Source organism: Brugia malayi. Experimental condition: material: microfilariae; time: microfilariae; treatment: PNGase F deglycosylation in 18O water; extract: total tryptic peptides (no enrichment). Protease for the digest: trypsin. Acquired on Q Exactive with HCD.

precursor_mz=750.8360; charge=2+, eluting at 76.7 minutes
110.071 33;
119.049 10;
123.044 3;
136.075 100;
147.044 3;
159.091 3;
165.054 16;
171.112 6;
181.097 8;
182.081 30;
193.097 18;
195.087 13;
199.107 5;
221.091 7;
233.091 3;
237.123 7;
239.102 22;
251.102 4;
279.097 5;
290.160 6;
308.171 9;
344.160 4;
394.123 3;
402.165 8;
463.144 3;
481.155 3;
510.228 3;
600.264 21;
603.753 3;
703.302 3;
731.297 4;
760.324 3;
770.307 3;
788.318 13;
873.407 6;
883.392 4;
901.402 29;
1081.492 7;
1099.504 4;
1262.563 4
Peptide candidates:
1. YDDSIHGIPTYGY | very high
Calculated mass: 1499.6569 Da
Explained intensity: 82%
Bond coverage: 9 of 12
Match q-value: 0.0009
Species: Brugia malayi
Order not fixed by the main ion series: Y1-D2, I5-H6, P9-T10
Fragment annotation: 110.071 = H immonium; 136.075 = Y immonium; 171.112 = internal-GI; 181.097 = internal-PT-18; 182.081 = y1; 195.087 = internal-HG; 199.107 = internal-PT; 221.091 = y2-18; 239.102 = y2; 251.102 = a2; 279.097 = b2; 308.171 = internal-IHG; 394.123 = b3; 402.165 = y3; 463.144 = b4-18; 481.155 = b4; 600.264 = y5; 703.302 = a6; 731.297 = b6; 760.324 = a7; 770.307 = b7-18; 788.318 = b7; 873.407 = a8; 883.392 = b8-18; 901.402 = b8; 1081.492 = b10-18; 1099.504 = b10; 1262.563 = b11